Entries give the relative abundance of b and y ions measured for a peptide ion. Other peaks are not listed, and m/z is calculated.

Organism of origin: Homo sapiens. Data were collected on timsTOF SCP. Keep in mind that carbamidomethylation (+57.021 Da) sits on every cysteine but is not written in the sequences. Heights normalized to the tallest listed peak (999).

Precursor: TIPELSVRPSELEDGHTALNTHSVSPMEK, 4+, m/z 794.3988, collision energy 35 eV
457.724 458 y8(2+)
504.249 999 y4
554.318 934 b5
591.281 784 y5
690.349 756 y6
777.381 775 y7
804.894 514 y15(2+)
914.440 821 y8
1080.605 345 b10
1129.531 598 y10

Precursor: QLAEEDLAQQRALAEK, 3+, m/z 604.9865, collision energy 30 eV
242.150 101 b2
313.187 296 b3
347.193 306 y3
408.240 299 y7(2+)
472.270 351 y8(2+)
507.788 386 y9(2+)
531.314 136 y5
564.330 999 y10(2+)
571.272 313 b5
621.844 498 y11(2+)
677.341 132 b12(2+)
686.299 359 b6
686.365 400 y12(2+)
687.415 70 y6
750.886 414 y13(2+)
786.405 212 y14(2+)
815.473 219 y7
833.923 216 b15(2+)
842.947 299 y15(2+)
943.532 230 y8

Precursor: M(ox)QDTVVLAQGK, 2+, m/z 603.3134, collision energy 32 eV
332.193 999 y3
403.230 836 y4
516.314 913 y5
591.244 240 b5
615.382 807 y6
690.313 692 b6
714.451 874 y7
874.434 547 b8
930.525 845 y9

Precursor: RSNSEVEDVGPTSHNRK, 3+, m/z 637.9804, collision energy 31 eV
371.701 138 y6(2+)
420.228 746 y7(2+)
445.215 673 b4
448.738 890 y8(2+)
459.202 963 b8(2+)
498.273 905 y9(2+)
508.736 999 b9(2+)
554.316 65 y4
574.258 470 b5
641.348 195 y5
673.326 275 b6
777.879 608 y14(2+)
802.369 550 b7
839.448 572 y7
896.470 521 y8
917.396 442 b8
1016.464 500 b9

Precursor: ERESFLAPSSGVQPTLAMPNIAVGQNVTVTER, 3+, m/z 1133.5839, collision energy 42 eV
405.209 999 y3
415.194 481 b3
504.278 379 y4
605.325 500 y5
630.815 650 b12(2+)
649.294 433 b5
694.844 451 b13(2+)
704.394 385 y6
749.405 590 y14(2+)
814.925 759 y15(2+)
818.437 439 y7
833.415 596 b7
850.436 193 b16(2+)
885.955 343 b17(2+)
951.475 475 b18(2+)
1003.517 331 y9
1057.023 138 b20(2+)
1113.565 488 b21(2+)
1161.553 915 b11
1260.622 301 b12

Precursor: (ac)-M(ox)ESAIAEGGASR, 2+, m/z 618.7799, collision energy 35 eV
319.096 336 b2
406.128 294 b3
447.231 365 y5
477.165 424 b4
576.274 747 y6
590.249 172 b5
647.311 999 y7
661.286 201 b6
760.395 269 y8
831.432 336 y9
918.464 520 y10
1047.506 483 y11

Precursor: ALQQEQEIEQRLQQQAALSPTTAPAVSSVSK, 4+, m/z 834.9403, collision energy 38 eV
387.721 999 y8(2+)
507.277 691 y5
524.288 465 y11(2+)
570.288 396 b5
572.814 471 y12(2+)
677.383 421 y7
774.436 358 y8
797.913 735 b13(2+)
845.473 578 y9
925.971 886 b15(2+)
946.520 434 y10
997.008 408 b17(2+)
1053.551 735 b18(2+)

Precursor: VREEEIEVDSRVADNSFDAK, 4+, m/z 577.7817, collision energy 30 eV
218.150 29 y2
256.177 13 b2
257.635 41 b4(2+)
322.156 96 b5(2+)
333.177 64 y3
341.164 18 y6(2+)
378.698 37 b6(2+)
385.219 40 b3
434.196 21 y8(2+)
443.219 40 b7(2+)
480.245 70 y4
514.262 138 b4
561.781 37 y10(2+)
567.277 68 y5
605.297 166 y11(2+)
643.305 999 b5
662.810 301 y12(2+)
671.833 26 b11(2+)
681.320 96 y6
712.344 553 y13(2+)
721.368 26 b12(2+)
756.389 67 b6
756.886 22 b13(2+)
776.866 80 y14(2+)
796.347 18 y7
814.400 29 b14(2+)
833.408 55 y15(2+)
867.384 53 y8
871.421 15 b15(2+)
885.431 107 b7
914.937 22 b16(2+)
966.453 21 y9
984.500 18 b8
988.471 5 b17(2+)
1081.503 7 b19(2+)
1099.527 17 b9
1209.586 21 y11

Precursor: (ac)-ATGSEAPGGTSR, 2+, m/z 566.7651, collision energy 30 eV
272.124 831 b3
363.199 999 y3
488.199 329 b5
645.331 677 y7
861.406 528 y9
871.379 361 b10

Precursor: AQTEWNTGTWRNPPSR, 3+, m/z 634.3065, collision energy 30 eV
301.151 350 b3
456.257 52 y4
535.778 230 y9(2+)
570.299 262 y5
586.302 379 y10(2+)
616.273 205 b5
643.323 310 y11(2+)
726.401 439 y6
736.363 391 y12(2+)
800.884 435 y13(2+)
820.384 495 b14(2+)
851.408 999 y14(2+)
888.385 185 b8

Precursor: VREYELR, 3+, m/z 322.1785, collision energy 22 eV
256.177 796 b2
288.203 999 y2
385.219 929 b3
417.246 429 y3
433.230 960 y6(2+)
548.283 640 b4
580.309 515 y4
677.325 804 b5

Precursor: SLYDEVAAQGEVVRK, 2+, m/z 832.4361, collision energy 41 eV
201.123 949 b2
303.214 322 y2
364.187 888 b3
402.282 322 y3
479.214 699 b4
501.351 377 y4
608.256 999 b5
630.393 377 y5
687.415 577 y6
707.325 705 b6
778.362 472 b7
815.473 178 y7
849.399 183 b8
886.510 394 y8
957.548 705 y9
977.457 316 b9
1034.479 272 b10
1056.616 350 y10
1163.521 211 b11
1185.659 266 y11
1262.590 233 b12
1300.686 211 y12